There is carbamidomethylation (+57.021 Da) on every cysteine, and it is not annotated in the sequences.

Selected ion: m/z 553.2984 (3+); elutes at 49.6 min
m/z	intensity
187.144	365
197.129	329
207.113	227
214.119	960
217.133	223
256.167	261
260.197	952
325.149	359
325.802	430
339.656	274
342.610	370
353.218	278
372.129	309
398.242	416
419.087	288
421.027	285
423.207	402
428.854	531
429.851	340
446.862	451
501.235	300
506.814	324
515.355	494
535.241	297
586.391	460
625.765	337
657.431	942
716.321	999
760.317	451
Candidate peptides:
1. MSVAHM(+15.99)SLQAAAALLK	low, 60%
2. M(+15.99)SVAHMSLQAAAALLK	very low, 30%
These differ only in where the modification sits.
Source protein: Inactive rhomboid protein 2 (RHBDF2, Q6PJF5)
Precursor neutral mass: 1656.873 Da
What each peak is, assuming the first:
187.144	365	y3++
197.129	329	unknown
207.113	227	unknown
214.119	960	AAA internal
217.133	223	unknown
256.167	261	AAL internal
260.197	952	y2+
325.149	359	unknown
325.802	430	unknown
339.656	274	unknown
342.610	370	unknown
353.218	278	unknown
372.129	309	unknown
398.242	416	unknown
419.087	288	unknown
421.027	285	unknown
423.207	402	unknown
428.854	531	unknown
429.851	340	unknown
446.862	451	unknown
501.235	300	b9++
506.814	324	unknown
515.355	494	y5+
535.241	297	unknown
586.391	460	y6+
625.765	337	unknown
657.431	942	y7+
716.321	999	unknown
760.317	451	b7+

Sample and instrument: The material is from Homo sapiens. Sample conditions: material: cells (anti-HA immunoprecipitate); genotype: HA-iRhom2 wild type; treatment: GFP control; medium: DMEM high glucose with 10% FBS; extract: anti-HA pull-down, on-bead tryptic digest. Proteins were proteolysed with trypsin. Fragmentation was carried out by HCD, with Q Exactive as the instrument.